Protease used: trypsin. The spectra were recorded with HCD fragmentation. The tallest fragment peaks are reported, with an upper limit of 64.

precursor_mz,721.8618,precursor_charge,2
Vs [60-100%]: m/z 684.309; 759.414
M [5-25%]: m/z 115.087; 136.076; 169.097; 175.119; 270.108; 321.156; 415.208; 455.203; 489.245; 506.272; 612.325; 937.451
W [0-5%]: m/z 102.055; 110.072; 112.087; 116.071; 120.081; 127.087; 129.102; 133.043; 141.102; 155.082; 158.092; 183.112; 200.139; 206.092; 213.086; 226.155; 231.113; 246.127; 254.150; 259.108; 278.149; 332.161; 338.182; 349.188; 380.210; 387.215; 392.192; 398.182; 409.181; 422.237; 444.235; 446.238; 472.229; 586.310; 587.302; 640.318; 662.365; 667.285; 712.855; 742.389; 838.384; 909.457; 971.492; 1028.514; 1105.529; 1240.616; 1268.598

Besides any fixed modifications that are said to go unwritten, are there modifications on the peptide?
Yes, the peptide carries cyclisation to pyroglutamate on the N-terminus.

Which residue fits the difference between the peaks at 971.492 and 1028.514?
Observed 57.022, residue mass 57.021, matched to glycine (G).

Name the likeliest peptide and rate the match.
[Gln->pyro-Glu]-QFRGPDPGVPAYR
Reliability: almost certain, 99%
Next best: none close

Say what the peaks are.
- 684.309: b6
- 759.414: y7
- 175.119: y1
- 506.272: y4
- 489.245: y4-NH3
- 136.076: imm. Y
- 415.208: b3
- 270.108: int(GPD)
- 321.156: y2-NH3
- 455.203: b4-NH3
- 937.451: b9
- 169.097: int(PA)
- 112.087: imm. R-NH3
- 909.457: a9
- 838.384: b8
- 158.092: y1-NH3
- 332.161: int(PAY)
- 120.081: imm. F
- 231.113: a2
- 155.082: int(GP)
- 742.389: y7-NH3
- 1028.514: y10
- 141.102: int(PA-CO)
- 398.182: b3-NH3
- 472.229: b4
- 380.210: y7++
- 662.365: y6
- 254.150: int(PGV)
- 259.108: b2
- 213.086: int(PD)
- 1240.616: a12
- 387.215: a3
- 338.182: y2
- 444.235: a4
- 712.855: parent-H2O++
- 127.087: int(GP-CO)
- 1268.598: b12
- 392.192: y3-NH3
- 971.492: y9
- 667.285: b6-NH3
- 422.237: int(PGVPA)

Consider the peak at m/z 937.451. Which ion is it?
The signal at m/z 937.451 is annotated b9: the first 9 residues (QFRGPDPGV), charge 1+.

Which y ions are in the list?
y1, y2, y4, y6, y7, y9 and y10.

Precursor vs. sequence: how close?
Calculated m/z: 721.8624; error: -0.8 ppm.